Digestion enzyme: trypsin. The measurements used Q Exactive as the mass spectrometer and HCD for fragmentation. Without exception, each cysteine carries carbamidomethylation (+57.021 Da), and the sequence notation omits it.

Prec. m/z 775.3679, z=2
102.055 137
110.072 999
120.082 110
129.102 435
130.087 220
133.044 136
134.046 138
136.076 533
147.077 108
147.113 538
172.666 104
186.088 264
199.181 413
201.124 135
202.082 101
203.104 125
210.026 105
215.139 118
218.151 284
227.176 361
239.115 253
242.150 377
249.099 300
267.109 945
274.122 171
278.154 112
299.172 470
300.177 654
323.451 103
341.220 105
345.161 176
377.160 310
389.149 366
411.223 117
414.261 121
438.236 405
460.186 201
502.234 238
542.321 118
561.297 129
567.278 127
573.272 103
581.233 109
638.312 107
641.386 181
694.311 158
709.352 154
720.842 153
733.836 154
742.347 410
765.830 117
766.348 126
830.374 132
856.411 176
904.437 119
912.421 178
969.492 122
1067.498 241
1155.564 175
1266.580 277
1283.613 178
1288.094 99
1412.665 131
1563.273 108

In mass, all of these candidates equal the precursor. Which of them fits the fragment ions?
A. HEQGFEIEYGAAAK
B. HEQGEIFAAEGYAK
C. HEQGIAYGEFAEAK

Option B: HEQGEIFAAEGYAK.

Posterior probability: 99%
Fragment assignments: [(147.11, "y(1)+"), (218.15, "y(2)+"), (438.24, "y(4)+"), (567.28, "y(5)+"), (638.31, "y(6)+"), (709.35, "y(7)+"), (856.41, "y(8)+"), (969.49, "y(9)+"), (1155.56, "y(11)+"), (1283.61, "y(12)+"), (1412.67, "y(13)+"), (267.11, "b(2)+"), (581.23, "b(5)+"), (694.31, "b(6)+"), (912.42, "b(8)+"), (129.10, "y(1)-H2O+"), (130.09, "y(1)-NH3+"), (201.12, "y(2)-NH3+"), (1266.58, "y(12)-NH3+"), (249.10, "b(2)-H2O+"), (377.16, "b(3)-H2O+"), (239.12, "a(2)+"), (766.35, "parent-H2O++"), (186.09, "int. QG"), (102.06, "immonium E"), (110.07, "immonium H"), (120.08, "immonium F"), (136.08, "immonium Y")]